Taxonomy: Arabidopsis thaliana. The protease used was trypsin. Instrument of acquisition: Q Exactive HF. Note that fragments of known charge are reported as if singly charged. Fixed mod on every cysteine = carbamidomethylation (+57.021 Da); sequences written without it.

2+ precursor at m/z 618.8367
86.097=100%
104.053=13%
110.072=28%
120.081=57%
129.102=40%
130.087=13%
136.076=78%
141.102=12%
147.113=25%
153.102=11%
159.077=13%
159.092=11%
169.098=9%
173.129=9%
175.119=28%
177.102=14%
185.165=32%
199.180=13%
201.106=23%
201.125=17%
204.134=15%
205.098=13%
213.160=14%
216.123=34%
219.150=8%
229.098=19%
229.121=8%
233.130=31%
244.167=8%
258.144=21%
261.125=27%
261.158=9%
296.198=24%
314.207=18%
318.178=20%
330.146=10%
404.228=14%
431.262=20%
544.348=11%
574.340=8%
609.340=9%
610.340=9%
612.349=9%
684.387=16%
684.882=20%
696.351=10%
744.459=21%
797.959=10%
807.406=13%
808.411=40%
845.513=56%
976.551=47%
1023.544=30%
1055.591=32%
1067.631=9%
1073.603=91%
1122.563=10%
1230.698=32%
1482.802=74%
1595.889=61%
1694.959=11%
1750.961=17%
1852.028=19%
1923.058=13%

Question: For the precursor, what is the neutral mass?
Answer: The expression (m/z − 1.00728) × 2 evaluates to 1235.659 Da.

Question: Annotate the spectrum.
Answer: y1 (147.113), y2 (204.134), y3 (318.178), y4 (431.262), y5 (544.348), y7 (744.459), y8 (845.513), y9 (976.551), y10 (1073.603), b2 (261.125), y1-H2O (129.102), y1-NH3 (130.087), y10-H2O (1055.591), a2 (233.130), int. SLI-H2O (296.198), int. SLI (314.207), int. PMT (330.146), L/I immonium (86.097), M immonium (104.053), Y immonium (136.076)

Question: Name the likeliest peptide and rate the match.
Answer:
- YPMTSLILNGK, 99%

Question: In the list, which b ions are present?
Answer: b2.

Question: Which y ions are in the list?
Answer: y1, y2, y3, y4, y5, y7, y8, y9 and y10.